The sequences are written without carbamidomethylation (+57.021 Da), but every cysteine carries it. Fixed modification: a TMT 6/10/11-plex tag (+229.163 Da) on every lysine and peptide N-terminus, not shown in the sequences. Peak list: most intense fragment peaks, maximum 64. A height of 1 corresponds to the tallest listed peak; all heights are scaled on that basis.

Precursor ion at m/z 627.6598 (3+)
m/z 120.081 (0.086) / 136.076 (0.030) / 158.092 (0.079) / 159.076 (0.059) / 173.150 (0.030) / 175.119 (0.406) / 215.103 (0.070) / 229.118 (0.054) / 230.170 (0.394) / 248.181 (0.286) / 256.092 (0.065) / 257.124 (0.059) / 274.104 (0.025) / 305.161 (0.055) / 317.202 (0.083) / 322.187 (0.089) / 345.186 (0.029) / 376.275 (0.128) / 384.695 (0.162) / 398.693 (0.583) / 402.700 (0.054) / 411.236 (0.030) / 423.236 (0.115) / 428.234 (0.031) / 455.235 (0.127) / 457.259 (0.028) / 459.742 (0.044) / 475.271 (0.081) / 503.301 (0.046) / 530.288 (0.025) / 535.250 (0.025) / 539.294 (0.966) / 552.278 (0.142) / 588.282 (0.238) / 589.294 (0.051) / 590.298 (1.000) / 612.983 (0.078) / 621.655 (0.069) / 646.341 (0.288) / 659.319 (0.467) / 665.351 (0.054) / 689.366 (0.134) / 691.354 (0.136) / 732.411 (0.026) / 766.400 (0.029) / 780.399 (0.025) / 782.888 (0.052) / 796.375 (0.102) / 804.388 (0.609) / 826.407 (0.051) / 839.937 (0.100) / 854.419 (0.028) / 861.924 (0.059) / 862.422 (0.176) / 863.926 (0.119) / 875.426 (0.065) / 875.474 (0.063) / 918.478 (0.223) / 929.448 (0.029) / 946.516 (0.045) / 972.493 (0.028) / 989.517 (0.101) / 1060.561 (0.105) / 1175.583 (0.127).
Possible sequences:
1) SGTDVDAANLRETFR (prob. 99%)
Calculated monoisotopic mass: 1879.9591 Da
Precursor error: -0.8 ppm
Cleavages seen: 11 of 14
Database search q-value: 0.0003
Source protein: Caspase-3 (CASP3, P42574)
Position in protein: 65-79
Residues the ladder does not order: G2-T3, A8-N9, L10-R11
Peak labels:
175.119  y1
322.187  y2
423.236  y3
552.278  y4
411.236  y6^2+
539.294  y9^2+
646.341  y11^2+
782.888  y14^2+
317.202  b1
475.271  b3
590.298  b4
689.366  b5
804.388  b6
875.426  b7
665.351  b11^2+
780.399  b13^2+
158.092  y1-17
305.161  y2-17
535.250  y4-17
691.354  y5-17
918.478  y7-17
459.742  y7-17^2+
989.517  y8-17
1060.561  y9-17
530.288  y9-18^2+
1175.583  y10-17
457.259  b3-18
621.655  prec-18^3+
159.076  int(GT)
215.103  int(DV)
256.092  int(GTD-18)
257.124  int(AAN)
274.104  int(GTD)
120.081  Imm-F
230.170  tag ion

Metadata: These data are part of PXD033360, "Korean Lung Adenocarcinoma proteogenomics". Origin (species): Homo sapiens. Proteogenomic study of lung adenocarcinoma in never-smokers lacking EGFR and ALK alterations, integrating genome, transcriptome and TMT-based proteome and phosphoproteome of tumors and adjacent normal tissue. Tumors were classified into proliferation, immune, angiogenesis and metabolism subgroups with distinct outcomes. Each run is one high-pH fraction of a TMT 10-plex set mixing several patients' samples. Experimental condition: material: lung tissue; clinical group: never-smoker lung adenocarcinoma without EGFR or ALK alteration; extract: tryptic peptides, high-pH reversed-phase fraction, global proteome; fraction: 22. Proteins were proteolysed with trypsin. Run on Q Exactive, fragmented with HCD.